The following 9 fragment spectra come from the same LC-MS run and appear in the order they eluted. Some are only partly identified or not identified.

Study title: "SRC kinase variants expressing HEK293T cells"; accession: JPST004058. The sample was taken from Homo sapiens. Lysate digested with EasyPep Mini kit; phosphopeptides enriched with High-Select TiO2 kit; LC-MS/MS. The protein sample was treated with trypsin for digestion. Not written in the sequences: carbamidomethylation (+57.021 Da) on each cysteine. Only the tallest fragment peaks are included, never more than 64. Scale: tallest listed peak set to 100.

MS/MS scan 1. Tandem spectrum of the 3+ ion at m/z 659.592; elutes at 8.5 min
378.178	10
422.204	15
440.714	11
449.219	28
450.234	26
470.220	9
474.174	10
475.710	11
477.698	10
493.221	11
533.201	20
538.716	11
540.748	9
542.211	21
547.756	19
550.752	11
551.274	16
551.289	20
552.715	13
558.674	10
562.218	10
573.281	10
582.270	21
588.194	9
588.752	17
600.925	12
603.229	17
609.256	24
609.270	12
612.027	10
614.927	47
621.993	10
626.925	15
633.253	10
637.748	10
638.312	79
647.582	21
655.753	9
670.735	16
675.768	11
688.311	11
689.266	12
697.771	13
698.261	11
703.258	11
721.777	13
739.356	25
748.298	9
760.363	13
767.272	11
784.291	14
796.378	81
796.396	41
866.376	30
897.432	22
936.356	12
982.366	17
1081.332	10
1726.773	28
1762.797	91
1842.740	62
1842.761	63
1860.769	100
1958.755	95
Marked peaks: y9²⁺ = 449.219, y4 = 450.234, b10-H3PO4²⁺ = 542.211, y11-H3PO4²⁺ = 547.756, y5 = 551.274, precursor-H3PO4³⁺ = 626.925, y6 = 638.312, b6 = 698.261, y7 = 739.356, y14²⁺ = 748.298, b7-H2O = 767.272, y8 = 796.378, y9 = 897.432, b9-H3PO4 = 982.366
Peptide: S[+79.9663]RTGSESS[+79.9663]QTGTSTTSSR - 25%; S[+79.9663]RTGSES[+79.9663]SQTGTSTTSSR - 20%; SRT[+79.9663]GSESS[+79.9663]QTGTSTTSSR - 15%; SRTGS[+79.9663]ESS[+79.9663]QTGTSTTSSR - 10%; other - 30%
Too few site-determining ions to place the modification firmly.

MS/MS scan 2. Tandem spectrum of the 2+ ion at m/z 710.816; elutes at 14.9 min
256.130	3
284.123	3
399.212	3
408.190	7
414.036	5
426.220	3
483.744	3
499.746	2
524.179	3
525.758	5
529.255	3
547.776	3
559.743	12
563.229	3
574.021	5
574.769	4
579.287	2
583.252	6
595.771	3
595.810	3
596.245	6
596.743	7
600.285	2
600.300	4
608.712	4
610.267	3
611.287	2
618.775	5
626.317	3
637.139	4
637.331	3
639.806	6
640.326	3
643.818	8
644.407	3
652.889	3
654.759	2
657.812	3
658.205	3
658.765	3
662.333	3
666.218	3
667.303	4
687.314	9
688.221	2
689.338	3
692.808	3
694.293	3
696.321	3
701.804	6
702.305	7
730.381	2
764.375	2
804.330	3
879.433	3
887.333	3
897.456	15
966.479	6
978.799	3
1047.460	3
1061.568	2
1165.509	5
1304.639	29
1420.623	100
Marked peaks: b3 = 256.130, y3 = 399.212, y9-H3PO4²⁺ = 483.744, b5 = 524.179, b12-H3PO4²⁺ = 574.769, y10²⁺ = 583.252, y5 = 600.285, y11-NH3²⁺ = 610.267, y11²⁺ = 618.775, y12²⁺ = 667.303, y6 = 687.314, precursor-H2O²⁺ = 701.804, precursor-NH3²⁺ = 702.305, y8-H2O = 879.433, y8 = 897.456, y9-H3PO4 = 966.479, y10 = 1165.509, precursor = 1420.623
Peptide: SPATS[+79.9663]PISSNSHR - 99%
Matched intensity: 50%

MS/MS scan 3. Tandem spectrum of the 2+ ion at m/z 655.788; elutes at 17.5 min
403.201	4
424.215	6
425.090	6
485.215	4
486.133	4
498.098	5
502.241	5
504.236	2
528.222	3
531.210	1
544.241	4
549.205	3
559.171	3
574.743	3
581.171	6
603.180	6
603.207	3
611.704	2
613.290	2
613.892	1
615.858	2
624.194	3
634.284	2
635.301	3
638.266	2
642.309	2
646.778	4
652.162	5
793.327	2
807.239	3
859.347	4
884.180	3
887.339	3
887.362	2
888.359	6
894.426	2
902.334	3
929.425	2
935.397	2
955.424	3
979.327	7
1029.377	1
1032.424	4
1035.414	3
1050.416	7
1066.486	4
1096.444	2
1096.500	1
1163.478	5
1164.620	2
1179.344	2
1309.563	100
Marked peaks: y3 = 424.215, precursor-H2O²⁺ = 646.778, b7 = 887.362, b8-H2O = 1032.424, b8 = 1050.416
Peptide: SKADY[+79.9663]ELYNK - 45%; S[+79.9663]KADYELYNK - 15%; other - 40%
Too few site-determining ions to place the modification firmly.

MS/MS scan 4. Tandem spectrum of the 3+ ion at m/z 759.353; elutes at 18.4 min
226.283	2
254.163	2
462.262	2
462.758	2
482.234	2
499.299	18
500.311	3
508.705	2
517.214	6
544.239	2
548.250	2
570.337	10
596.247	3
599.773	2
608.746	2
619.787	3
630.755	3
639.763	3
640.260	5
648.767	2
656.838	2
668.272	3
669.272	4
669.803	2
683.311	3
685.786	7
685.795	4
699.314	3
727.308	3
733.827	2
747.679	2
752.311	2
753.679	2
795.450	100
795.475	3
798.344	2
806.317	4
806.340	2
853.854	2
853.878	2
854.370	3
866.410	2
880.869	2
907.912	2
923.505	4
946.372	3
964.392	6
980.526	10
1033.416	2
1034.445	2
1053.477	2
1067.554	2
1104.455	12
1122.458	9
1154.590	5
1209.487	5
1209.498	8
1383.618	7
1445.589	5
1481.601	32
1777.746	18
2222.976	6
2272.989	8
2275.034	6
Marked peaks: b2 = 254.163, y8²⁺ = 462.262, y4 = 499.299, b9-H2O²⁺ = 517.214, y5 = 570.337, b11-H2O²⁺ = 596.247, b12-H3PO4²⁺ = 599.773, b12-H2O²⁺ = 639.763, b12-NH3²⁺ = 640.260, b12²⁺ = 648.767, y13²⁺ = 656.838, b13-H2O²⁺ = 668.272, precursor-NH3³⁺ = 753.679, y7 = 795.450, b6 = 806.317, b16²⁺ = 853.854, b8-H3PO4 = 866.410, b17-NH3²⁺ = 880.869, y8 = 923.505, b8-H2O = 946.372, b8 = 964.392, y9 = 980.526, b9-H2O = 1033.416, y10 = 1067.554, b10-H2O = 1104.455, b10 = 1122.458, y11 = 1154.590, b11 = 1209.487, b14-H3PO4 = 1383.618, b14 = 1481.601, b17 = 1777.746
Peptide: RPS[+79.9663]QEQSASASSGQPQAPLNR - 95%
Matched intensity: 74%

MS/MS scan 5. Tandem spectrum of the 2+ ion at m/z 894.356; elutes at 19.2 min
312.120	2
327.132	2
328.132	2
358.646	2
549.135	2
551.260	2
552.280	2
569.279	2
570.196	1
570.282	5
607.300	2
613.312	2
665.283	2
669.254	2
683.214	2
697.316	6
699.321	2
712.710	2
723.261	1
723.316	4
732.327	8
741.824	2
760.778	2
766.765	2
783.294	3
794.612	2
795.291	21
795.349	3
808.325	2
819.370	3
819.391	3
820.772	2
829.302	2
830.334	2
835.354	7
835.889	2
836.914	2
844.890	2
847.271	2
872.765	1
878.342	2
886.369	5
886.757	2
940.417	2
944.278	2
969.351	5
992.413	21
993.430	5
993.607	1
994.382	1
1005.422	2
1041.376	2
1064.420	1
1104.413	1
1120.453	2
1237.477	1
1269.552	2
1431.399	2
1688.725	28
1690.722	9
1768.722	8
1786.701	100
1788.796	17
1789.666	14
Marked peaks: b6-H3PO4 = 570.282, y7 = 732.327, b7 = 783.294, b9 = 969.351, y10 = 1005.422, y11 = 1120.453
Peptide: SSINS[+79.9663]VDGESPNGSSDR - 50%; S[+79.9663]SINSVDGESPNGSSDR - 30%; SS[+79.9663]INSVDGESPNGSSDR - 5%
Too few site-determining ions to place the modification firmly.

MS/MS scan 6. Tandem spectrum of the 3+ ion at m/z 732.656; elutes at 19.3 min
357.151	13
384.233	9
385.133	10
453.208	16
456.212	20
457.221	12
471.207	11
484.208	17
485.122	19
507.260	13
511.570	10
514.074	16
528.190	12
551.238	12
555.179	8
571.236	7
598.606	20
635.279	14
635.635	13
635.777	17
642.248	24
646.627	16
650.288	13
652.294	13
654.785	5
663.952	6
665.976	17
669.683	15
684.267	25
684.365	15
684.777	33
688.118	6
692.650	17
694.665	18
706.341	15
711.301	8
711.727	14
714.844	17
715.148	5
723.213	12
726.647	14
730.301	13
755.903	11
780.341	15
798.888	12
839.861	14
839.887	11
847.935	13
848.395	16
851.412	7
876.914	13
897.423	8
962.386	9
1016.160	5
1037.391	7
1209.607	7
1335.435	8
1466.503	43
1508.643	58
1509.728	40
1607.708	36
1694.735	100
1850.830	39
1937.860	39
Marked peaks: b4-H2O = 385.133, b5-H2O = 484.208, b6-H2O = 571.236, y18³⁺ = 646.627, y12²⁺ = 711.301, precursor-H2O³⁺ = 726.647, y6 = 780.341, y15-H3PO4²⁺ = 798.888, y16²⁺ = 897.423, y11-H3PO4 = 1209.607, y13 = 1508.643, y14-H3PO4 = 1509.728, y14 = 1607.708, y15 = 1694.735, y17 = 1850.830, y18 = 1937.860
Peptide: EESGVSVSNSQPTNES[+79.9663]HSIK - 40%; EESGVSVSNSQPTNESHS[+79.9663]IK - 30%; EESGVSVSNSQPT[+79.9663]NESHSIK - 10%; EESGVSVSNS[+79.9663]QPTNESHSIK - 5%
Too few site-determining ions to place the modification firmly.

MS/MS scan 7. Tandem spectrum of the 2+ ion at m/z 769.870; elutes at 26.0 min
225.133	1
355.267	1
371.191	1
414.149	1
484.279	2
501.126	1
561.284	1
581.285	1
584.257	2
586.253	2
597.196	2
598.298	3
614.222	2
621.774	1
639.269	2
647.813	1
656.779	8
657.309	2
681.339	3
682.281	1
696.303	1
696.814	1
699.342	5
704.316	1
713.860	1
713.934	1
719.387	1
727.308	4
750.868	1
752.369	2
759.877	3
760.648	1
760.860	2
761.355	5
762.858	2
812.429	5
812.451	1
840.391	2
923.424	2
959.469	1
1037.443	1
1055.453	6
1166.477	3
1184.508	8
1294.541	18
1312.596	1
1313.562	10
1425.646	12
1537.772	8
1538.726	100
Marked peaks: int LQE = 371.191, b4 = 484.279, y5 = 598.298, int LQEY[+79.9663] = 614.222, y10²⁺ = 656.779, y6-H2O = 681.339, b11²⁺ = 696.814, y6 = 699.342, y11-H2O²⁺ = 704.316, b5 = 727.308, precursor-H2O²⁺ = 760.860, precursor-NH3²⁺ = 761.355, y7 = 812.429, b6 = 840.391, b7-H2O = 923.424, y8-H2O = 1037.443, y8 = 1055.453, y9-H2O = 1166.477, y9 = 1184.508, y10-H2O = 1294.541, y11 = 1425.646, precursor = 1538.726
Peptide: ILQEY[+79.9663]ITQEGHK - 99%
Matched intensity: 78%
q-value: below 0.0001

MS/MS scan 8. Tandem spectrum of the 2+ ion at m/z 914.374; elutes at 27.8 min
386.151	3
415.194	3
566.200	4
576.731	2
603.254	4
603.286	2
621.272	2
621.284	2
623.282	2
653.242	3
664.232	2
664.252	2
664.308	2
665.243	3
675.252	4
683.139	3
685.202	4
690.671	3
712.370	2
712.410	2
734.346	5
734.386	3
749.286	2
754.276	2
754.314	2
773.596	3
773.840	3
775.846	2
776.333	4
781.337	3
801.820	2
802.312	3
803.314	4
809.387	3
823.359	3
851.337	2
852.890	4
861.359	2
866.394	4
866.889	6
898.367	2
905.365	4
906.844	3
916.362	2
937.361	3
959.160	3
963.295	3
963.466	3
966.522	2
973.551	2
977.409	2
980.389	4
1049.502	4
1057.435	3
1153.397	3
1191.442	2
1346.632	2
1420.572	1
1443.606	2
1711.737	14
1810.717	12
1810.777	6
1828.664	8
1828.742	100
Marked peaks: b3 = 386.151, y5-H2O = 603.254, y5 = 621.272, y6 = 734.346, y13²⁺ = 801.820, precursor-H2O²⁺ = 905.365, b8-H2O = 963.295, y9 = 1049.502
Peptide: QPCPS[+79.9663]ESDIITEEDK - 85%; other - 15%
Matched intensity: 9%
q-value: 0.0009

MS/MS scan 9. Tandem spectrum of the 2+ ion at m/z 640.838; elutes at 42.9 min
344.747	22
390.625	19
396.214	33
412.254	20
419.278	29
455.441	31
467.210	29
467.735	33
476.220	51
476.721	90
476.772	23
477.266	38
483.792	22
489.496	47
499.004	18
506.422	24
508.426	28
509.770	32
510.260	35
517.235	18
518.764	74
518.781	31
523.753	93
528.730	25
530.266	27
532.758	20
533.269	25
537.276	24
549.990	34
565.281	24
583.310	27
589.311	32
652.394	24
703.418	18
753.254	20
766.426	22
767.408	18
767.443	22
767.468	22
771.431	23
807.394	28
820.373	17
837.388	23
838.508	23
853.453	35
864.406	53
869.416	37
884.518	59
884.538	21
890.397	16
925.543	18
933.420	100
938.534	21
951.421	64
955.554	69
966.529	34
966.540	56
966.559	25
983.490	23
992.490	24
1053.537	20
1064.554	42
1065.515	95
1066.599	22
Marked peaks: b4 = 412.254, b8-H2O²⁺ = 467.210, b8²⁺ = 476.220, y9-NH3²⁺ = 518.764, b9-H2O²⁺ = 523.753, b9²⁺ = 532.758, b7-H3PO4 = 766.426, y7-H3PO4 = 771.431, b8-H3PO4 = 853.453, b7 = 864.406, y7 = 869.416, y8-H3PO4 = 884.518, b8-H2O = 933.420, b8 = 951.421, y9-H3PO4 = 955.554, b9-H3PO4 = 966.540, y9 = 1053.537
Peptide: NLALS[+79.9663]RESLVV - 99%
Matched intensity: 38%
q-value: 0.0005